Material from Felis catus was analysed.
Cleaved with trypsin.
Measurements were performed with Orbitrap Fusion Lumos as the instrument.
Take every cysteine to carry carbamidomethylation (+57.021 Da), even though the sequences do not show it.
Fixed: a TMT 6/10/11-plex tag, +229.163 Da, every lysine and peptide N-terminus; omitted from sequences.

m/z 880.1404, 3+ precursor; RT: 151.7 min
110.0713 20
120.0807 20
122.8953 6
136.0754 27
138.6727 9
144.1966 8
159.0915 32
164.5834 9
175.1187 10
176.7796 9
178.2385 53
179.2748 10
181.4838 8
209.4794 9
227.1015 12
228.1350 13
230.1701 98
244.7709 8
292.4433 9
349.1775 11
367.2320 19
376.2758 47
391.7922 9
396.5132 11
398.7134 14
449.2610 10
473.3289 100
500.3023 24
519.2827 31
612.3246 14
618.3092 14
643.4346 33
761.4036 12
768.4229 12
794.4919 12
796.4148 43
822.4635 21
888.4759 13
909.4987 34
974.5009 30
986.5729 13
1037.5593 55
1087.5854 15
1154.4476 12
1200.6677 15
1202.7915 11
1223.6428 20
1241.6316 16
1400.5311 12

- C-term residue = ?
  Lysine (K).

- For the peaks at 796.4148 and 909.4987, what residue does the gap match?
  Gap 113.0839: leucine or isoleucine (L/I), residue mass 113.0841.

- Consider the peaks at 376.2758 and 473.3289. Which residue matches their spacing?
  Measured gap 97.0531 versus residue mass 97.0528: a match to proline (P).

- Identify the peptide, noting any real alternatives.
  HTDNVIQWLNAMDDIGLPK
How sure: 99%

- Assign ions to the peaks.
  m/z 473.3289: y2
m/z 230.1701: whole tag
m/z 1037.5593: b7
m/z 376.2758: y1
m/z 796.4148: b5
m/z 909.4987: b6
m/z 643.4346: y4
m/z 159.0915: immonium W
m/z 519.2827: b7 2+
m/z 1223.6428: b8
m/z 110.0713: immonium H
m/z 367.2320: b1
m/z 398.7134: b5 2+
m/z 612.3246: b8 2+
m/z 986.5729: y7
m/z 228.1350: LN internal
m/z 761.4036: b11 2+
m/z 768.4229: a5
m/z 349.1775: b4 2+